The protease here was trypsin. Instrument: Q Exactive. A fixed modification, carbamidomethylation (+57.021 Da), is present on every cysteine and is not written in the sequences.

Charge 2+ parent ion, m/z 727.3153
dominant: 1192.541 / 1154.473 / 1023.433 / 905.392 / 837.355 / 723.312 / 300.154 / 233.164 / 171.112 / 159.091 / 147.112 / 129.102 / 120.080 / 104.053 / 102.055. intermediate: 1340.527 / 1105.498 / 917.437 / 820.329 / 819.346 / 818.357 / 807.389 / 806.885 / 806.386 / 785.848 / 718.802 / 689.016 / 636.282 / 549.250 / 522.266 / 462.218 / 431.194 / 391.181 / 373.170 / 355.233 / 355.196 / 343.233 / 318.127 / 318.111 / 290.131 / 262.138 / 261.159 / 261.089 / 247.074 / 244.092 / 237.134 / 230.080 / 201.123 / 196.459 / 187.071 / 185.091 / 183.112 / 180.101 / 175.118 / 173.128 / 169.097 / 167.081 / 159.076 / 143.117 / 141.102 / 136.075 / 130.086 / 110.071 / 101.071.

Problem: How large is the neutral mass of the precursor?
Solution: The m/z less the proton mass (1.00728), all multiplied by 2, is 1452.616 Da.

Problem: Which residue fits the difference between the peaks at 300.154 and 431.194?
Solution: Observed difference: 131.040. Matching residue: methionine (M). Residue mass: 131.040.

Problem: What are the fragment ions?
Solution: 102.055: imm. E; 104.053: imm. M; 129.102: y1-H2O; 130.086: y1-NH3; 143.117: a2; 147.112: y1; 159.076: internal-SA; 159.091: imm. W; 171.112: b2; 187.071: internal-GE; 261.089: internal-EM; 262.138: y2; 290.131: internal-MW-CO; 300.154: b3; 318.111: internal-GEM; 318.127: internal-MW; 373.170: y3-H2O; 391.181: y3; 431.194: b4; 462.218: y4; 549.250: y5; 636.282: y6; 718.802: prec-NH3++; 723.312: y7; 819.346: y8-H2O; 820.329: y8-NH3; 837.355: y8; 1023.433: y9; 1154.473: y10; 1340.527: y12

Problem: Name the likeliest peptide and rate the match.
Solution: LGEMWNSSSAEDK
Match probability: 0.99

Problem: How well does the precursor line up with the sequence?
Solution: The theoretical m/z is 727.3168, which gives an error of -2.1 ppm.